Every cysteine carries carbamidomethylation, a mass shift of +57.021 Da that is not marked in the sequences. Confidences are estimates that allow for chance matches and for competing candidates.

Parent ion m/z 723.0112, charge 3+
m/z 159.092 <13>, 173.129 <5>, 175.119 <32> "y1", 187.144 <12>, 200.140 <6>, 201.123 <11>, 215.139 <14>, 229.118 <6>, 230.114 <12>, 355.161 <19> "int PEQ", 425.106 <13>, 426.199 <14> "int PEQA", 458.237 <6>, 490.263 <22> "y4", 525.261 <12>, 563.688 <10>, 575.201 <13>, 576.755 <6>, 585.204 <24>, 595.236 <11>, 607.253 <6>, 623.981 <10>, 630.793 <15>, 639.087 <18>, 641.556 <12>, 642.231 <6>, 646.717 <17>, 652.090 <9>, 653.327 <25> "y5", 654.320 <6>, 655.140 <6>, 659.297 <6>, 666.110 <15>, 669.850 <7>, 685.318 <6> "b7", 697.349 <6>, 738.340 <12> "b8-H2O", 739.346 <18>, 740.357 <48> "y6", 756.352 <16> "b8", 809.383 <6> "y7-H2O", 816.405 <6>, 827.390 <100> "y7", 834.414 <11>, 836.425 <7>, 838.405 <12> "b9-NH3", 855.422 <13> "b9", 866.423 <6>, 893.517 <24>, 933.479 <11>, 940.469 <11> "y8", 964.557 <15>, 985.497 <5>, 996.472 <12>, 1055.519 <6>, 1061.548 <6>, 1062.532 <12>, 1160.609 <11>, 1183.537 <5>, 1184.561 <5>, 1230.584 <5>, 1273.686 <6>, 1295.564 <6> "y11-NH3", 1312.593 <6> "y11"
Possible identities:
1. VSGSPEQAVEENLSSYSLDR (confidence 0.99)
Mods: none
Elemental formula: C90H143N25O37
Theoretical neutral mass: 2166.0077 Da
Explained intensity: 42%
Cleavages seen: 9 of 19
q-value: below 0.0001
Protein match: Transforming acidic coiled-coil-containing protein 3 (TACC3, Q9Y6A5)
Precursor neutral mass: 2166.012 Da
Stretches of unproven order: V1-Q7, E10-N12, S17-D19

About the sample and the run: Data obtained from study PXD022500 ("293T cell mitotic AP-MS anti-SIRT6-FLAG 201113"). The sample is from Homo sapiens. Recorded for this sample: strain: HEK293T; material: cells; treatment: paclitaxel (mitotic arrest); time: mitosis; medium: DMEM with 10% fetal bovine serum; extract: anti-FLAG immunoprecipitation, in-gel digest. Cleaved with trypsin. Acquisition details: instrument Q Exactive HF, fragmentation HCD.